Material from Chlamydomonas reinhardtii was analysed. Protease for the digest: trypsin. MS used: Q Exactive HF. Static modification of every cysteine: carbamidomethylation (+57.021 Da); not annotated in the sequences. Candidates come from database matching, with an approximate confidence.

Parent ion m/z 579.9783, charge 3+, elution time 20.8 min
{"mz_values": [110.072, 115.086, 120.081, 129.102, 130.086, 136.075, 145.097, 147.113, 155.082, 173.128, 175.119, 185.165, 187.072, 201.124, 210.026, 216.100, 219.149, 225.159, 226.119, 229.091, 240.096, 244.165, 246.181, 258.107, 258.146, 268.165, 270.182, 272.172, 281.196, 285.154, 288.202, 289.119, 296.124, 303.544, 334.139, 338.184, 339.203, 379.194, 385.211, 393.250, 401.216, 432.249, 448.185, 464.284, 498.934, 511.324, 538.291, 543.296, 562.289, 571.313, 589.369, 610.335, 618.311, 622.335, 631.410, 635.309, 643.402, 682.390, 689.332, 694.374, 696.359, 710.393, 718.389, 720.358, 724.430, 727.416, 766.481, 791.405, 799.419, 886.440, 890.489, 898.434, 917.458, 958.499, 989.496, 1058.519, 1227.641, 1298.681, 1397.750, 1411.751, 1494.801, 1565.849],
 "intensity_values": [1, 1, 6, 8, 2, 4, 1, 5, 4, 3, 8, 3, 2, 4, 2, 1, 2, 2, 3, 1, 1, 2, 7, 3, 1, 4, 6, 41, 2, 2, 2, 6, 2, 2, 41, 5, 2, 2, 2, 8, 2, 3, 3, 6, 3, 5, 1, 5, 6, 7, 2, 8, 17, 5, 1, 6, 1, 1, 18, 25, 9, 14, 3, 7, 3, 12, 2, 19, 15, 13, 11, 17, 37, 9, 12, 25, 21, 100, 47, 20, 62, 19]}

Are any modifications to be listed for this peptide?
Modifications to report: none.

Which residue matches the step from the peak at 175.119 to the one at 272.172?
A difference of 97.053 is observed; it matches proline (P), residue mass 97.053.

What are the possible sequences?
1. ATAPVAAAAVAASREEPR 99%

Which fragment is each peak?
y1+ +R (175.12); y2+ +P (272.17); y3+ +E (401.22); y12+ (1227.64); y13+ +A (1298.68); y14+ +V (1397.75); y15+ +P (1494.80); y16+ +A (1565.85); y8-NH3+ (898.43); b2-H2O+ (155.08); b3-H2O+ (226.12); a2+ (145.10); internal-APV (268.17); internal-AAAA (285.15); internal-APVA (339.20)